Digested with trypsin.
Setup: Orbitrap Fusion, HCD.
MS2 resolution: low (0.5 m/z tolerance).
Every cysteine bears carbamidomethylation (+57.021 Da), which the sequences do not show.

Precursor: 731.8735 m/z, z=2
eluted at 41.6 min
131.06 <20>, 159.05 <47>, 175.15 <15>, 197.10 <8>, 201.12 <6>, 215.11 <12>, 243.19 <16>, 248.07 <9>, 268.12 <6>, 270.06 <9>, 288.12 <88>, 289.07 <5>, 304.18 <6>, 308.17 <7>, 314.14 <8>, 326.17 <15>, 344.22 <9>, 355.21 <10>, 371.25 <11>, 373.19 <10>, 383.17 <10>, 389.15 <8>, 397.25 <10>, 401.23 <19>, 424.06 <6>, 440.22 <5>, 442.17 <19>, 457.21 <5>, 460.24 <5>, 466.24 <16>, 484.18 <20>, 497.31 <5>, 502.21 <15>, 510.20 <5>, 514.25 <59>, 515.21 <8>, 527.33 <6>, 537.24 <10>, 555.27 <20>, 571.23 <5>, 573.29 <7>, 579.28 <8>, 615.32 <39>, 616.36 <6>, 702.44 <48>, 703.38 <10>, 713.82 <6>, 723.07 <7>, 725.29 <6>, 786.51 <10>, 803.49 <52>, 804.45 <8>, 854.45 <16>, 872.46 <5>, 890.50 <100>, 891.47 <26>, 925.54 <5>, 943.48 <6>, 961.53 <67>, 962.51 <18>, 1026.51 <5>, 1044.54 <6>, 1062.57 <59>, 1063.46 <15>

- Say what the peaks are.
  890.50 [y8], 288.12 [b3], 961.53 [y9], 514.25 [y4], 1062.57 [y10], 803.49 [y7], 702.44 [y6], 159.05 [b2], 615.32 [y5], 891.47 [y8 isotope], 484.18 [b5-H2O], 131.06 [a2], 555.27 [b6-H2O], 401.23 [b4], 962.51 [y9 isotope], 502.21 [b5], 175.15 [y1], 1063.46 [y10 isotope], 786.51 [y7-NH3], 703.38 [y6 isotope], 373.19 [a4], 383.17 [b4-H2O], 270.06 [b3-H2O], 515.21 [y4 isotope], 804.45 [y7 isotope], 573.29 [b6], 723.07 [precursor-H2O++], 943.48 [y9-H2O], 304.18 [y2], 1044.54 [y10-H2O], 616.36 [y5 isotope], 497.31 [y4-NH3], 872.46 [y8-H2O]

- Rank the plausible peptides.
  SAELTASTSTPLER (confidence 99%)